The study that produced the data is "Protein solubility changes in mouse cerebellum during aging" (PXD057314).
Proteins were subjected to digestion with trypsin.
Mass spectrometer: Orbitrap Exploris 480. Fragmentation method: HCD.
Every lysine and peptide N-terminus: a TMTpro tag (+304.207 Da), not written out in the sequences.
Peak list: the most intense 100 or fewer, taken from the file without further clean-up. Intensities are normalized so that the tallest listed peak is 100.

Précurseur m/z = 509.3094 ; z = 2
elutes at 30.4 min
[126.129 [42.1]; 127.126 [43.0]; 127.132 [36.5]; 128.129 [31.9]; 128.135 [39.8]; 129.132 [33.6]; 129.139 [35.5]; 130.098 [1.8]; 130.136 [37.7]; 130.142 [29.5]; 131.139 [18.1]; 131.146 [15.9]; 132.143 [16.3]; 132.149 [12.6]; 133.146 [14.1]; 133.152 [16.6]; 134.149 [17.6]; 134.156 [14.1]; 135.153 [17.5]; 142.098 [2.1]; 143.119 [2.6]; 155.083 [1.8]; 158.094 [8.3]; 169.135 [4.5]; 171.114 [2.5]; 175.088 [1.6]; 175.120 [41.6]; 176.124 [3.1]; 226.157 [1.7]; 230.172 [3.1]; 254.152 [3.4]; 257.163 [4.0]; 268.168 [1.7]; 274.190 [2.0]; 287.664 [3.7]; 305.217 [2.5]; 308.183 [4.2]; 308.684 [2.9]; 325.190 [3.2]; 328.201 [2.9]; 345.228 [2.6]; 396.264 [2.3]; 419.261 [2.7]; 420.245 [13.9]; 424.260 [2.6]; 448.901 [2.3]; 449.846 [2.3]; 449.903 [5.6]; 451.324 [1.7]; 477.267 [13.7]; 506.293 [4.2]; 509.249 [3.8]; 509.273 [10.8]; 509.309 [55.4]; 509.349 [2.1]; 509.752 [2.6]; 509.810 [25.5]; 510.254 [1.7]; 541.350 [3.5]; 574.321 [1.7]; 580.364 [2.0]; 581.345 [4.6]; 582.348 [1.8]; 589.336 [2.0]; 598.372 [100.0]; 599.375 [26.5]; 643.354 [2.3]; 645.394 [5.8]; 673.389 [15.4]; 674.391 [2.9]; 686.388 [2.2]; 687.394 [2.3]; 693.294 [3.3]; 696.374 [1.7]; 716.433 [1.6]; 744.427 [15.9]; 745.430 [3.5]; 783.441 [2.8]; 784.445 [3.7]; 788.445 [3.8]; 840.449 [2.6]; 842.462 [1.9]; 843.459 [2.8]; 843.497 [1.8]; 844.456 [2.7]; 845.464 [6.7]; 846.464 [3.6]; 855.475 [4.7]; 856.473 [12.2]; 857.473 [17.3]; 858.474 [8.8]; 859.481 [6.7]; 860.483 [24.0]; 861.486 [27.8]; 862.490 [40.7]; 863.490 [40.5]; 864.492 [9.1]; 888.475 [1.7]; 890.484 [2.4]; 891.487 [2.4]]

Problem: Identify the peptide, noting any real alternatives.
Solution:
1) DGPVAVR, probability 99%

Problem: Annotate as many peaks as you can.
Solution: 126.13 reporter ion, 127.13 reporter ion, 127.13 reporter ion, 128.13 reporter ion, 128.14 reporter ion, 129.13 reporter ion, 129.14 reporter ion, 130.14 reporter ion, 130.14 reporter ion, 131.14 reporter ion, 131.15 reporter ion, 132.14 reporter ion, 132.15 reporter ion, 133.15 reporter ion, 133.15 reporter ion, 134.15 reporter ion, 134.16 reporter ion, 135.15 reporter ion, 143.12 int. VA-CO, 155.08 int. GP, 158.09 y1-NH3, 171.11 int. VA, 175.12 y1, 176.12 y1 13C, 254.15 int. GPV, 257.16 y2-NH3, 268.17 int. PVA, 274.19 y2, 305.22 whole tag, 325.19 int. GPVA, 328.20 y3-NH3, 345.23 y3, 420.25 b1, 477.27 b2, 509.31 precursor^2, 509.81 precursor^2 13C, 541.35 y5, 574.32 b3, 581.35 y6-NH3, 582.35 y6-NH3 13C, 598.37 y6, 599.38 y6 13C, 645.39 a4, 673.39 b4, 674.39 b4 13C, 716.43 a5, 744.43 b5, 745.43 b5 13C, 843.50 b6

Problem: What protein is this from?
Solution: MKIAA0225 protein (Nup205, Q6ZQG1), residues 1107 to 1113.